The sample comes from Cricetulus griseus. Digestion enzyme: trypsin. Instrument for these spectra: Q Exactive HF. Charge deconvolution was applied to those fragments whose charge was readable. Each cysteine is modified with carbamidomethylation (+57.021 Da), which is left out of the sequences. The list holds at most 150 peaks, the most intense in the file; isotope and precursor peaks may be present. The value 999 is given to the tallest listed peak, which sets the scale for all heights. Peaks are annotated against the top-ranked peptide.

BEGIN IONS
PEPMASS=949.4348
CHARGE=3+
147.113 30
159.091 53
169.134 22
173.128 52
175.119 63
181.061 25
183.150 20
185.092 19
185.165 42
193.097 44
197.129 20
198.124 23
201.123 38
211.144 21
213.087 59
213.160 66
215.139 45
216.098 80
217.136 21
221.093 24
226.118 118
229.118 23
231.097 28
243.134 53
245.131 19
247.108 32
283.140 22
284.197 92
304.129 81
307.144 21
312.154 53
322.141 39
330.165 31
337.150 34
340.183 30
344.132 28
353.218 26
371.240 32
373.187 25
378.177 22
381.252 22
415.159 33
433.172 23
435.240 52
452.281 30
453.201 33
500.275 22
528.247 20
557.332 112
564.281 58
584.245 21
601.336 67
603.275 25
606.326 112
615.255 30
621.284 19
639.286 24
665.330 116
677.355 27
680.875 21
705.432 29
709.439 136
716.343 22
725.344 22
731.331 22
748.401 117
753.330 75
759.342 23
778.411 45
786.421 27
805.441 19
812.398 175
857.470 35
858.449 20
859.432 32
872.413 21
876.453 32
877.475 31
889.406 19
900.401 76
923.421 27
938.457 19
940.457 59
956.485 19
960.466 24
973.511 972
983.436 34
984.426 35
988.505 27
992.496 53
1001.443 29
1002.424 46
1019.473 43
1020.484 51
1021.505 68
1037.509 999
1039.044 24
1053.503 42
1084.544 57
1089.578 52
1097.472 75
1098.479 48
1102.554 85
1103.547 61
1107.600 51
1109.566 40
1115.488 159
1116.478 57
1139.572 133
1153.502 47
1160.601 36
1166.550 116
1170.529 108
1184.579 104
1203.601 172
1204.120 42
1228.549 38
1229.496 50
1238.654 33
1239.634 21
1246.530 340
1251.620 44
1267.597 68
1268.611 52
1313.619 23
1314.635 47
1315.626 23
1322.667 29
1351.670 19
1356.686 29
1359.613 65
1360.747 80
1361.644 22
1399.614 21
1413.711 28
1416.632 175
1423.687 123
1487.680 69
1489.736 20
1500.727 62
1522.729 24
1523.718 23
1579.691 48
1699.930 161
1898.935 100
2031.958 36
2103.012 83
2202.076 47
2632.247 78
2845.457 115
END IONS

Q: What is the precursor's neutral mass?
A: Neutral mass: 2845.283 Da; formula: (m/z − 1.00728) × 3.

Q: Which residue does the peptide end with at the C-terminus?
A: It is arginine (R).

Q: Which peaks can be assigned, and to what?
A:
175.119,y1 +R
435.240,y3 +LM[Oxidation]
564.281,y4 +E
665.330,y5 +T
812.398,y6 +F
940.457,y7 +Q
1037.509,y8 +P
1166.550,y9 +E
1267.597,y10 +T
1487.680,y12 +GY
923.421,y15++ +NML
229.118,b2 +LD
639.286,b5 +WSH
753.330,b6 +N
900.401,b7 +F
1001.443,b8 +T
1115.488,b9 +N
1246.530,b10 +M
1359.613,b11 +L
1416.632,b12 +G
1579.691,b13 +Y
371.240,y3-CH4SO
748.401,y6-CH4SO
876.453,y7-CH4SO
973.511,y8-CH4SO
1020.484,y8-NH3
1102.554,y9-CH4SO
1203.601,y10-CH4SO
1423.687,y12-CH4SO
621.284,b5-H2O
983.436,b8-H2O
984.426,b8-NH3
1097.472,b9-H2O
1229.496,b10-NH3
615.255,b10-NH3++
1399.614,b12-NH3
201.123,a2
304.129,int(GYT-H2O)
322.141,int(GYT)
373.187,int(PQF)
603.275,int(PQFTE)
159.091,imm(W)
1098.479,b9-H2O iso1

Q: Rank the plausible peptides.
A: LDWSHNFTNMLGYTEPQFTELM[Oxidation]R (high, 99%)

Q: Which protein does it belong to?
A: Citrate synthase (Cs, A0A9J7F5P3), residues 234 to 256; it is shared, with other genes numbering 1.

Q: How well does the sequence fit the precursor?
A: Computed m/z 949.4353, giving -0.5 ppm error.

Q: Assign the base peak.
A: m/z 1037.509 is labelled y8, which refers to the last 8 residues (PQFTELMR), charge 1+.

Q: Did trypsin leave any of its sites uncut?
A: No, none.